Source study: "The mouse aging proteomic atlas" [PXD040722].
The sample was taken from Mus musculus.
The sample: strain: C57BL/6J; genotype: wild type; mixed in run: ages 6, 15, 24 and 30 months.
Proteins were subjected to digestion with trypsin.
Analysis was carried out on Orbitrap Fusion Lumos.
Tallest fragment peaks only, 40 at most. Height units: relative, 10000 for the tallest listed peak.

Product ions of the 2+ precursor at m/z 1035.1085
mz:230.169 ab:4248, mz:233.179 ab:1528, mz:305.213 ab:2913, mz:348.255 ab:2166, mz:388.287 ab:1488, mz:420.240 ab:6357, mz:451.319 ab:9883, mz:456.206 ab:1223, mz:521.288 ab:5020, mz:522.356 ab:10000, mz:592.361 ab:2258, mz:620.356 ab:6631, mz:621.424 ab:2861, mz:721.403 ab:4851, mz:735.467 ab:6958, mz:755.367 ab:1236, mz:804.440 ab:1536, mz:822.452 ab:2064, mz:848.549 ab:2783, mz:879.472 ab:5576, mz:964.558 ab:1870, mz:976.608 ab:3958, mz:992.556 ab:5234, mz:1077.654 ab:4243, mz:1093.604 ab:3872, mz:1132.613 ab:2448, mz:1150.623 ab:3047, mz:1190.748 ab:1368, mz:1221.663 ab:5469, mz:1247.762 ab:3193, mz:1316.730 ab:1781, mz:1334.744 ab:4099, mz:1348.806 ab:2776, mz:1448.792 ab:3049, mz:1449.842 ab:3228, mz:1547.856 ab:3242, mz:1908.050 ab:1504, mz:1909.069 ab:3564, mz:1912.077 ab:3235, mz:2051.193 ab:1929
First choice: (+304.21)-DTVTTGLTGALNVAK(+304.21)
Confidence: tentative
Alternatives: (+304.21)-DTVTTGLTGAINVAK(+304.21) [tentative]
Precursor neutral mass: 2068.202 Da
Fragment ions under the best match: 305.21 (tag ion), 420.24 (b1), 451.32 (y1), 521.29 (b2), 522.36 (y2), 592.36 (a3), 620.36 (b3), 621.42 (y3), 721.40 (b4), 735.47 (y4), 804.44 (b5-H2O), 822.45 (b5), 848.55 (y5), 879.47 (b6), 964.56 (a7), 976.61 (y7), 992.56 (b7), 1077.65 (y8), 1093.60 (b8), 1132.61 (b9-H2O), 1150.62 (b9), 1190.75 (y9), 1221.66 (b10), 1247.76 (y10), 1316.73 (b11-H2O), 1334.74 (b11), 1348.81 (y11), 1448.79 (b12), 1547.86 (b13)